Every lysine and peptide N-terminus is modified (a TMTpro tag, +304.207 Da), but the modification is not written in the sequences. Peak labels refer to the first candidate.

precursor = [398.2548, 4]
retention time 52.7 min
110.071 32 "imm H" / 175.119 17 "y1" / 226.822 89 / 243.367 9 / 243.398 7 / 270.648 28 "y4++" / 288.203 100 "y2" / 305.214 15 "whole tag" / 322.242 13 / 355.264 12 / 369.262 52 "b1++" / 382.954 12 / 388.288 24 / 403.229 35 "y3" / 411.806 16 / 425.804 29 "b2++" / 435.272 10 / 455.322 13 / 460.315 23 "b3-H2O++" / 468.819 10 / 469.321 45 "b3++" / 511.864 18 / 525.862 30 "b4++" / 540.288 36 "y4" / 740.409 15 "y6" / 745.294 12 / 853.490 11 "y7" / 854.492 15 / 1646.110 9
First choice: KISLHDLR
Est. probability: 99%
PTMs: only the fixed ones | Formula: C59[13C]14H126N16[15N]4O18 | Monoisotopic mass: 1588.9910 Da | Mass error: -0.6 ppm | Intensity explained: 64% | Backbone bonds with an ion: 7 of 7 | Source protein: Type II secretion system protein GspN (Bd1583, Q6MMP3) | Protein's organism: Bdellovibrio bacteriovorus | Observed mass: 1588.990 Da

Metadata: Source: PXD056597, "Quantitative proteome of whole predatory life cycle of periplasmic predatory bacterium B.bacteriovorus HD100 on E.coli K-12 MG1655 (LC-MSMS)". The biological source of the sample is Bdellovibrio bacteriovorus HD100. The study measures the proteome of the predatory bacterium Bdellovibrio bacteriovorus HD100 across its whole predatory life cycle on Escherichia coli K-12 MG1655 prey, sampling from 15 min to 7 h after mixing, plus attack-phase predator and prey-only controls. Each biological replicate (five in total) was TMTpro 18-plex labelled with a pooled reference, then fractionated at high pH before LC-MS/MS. The sample: strain: HD100 and K-12 MG1655; material: cell pellet; genotype: wild type; medium: Ca/HEPES buffer. Enzyme: trypsin. The mass spectrometer used for acquisition was Orbitrap Fusion Lumos.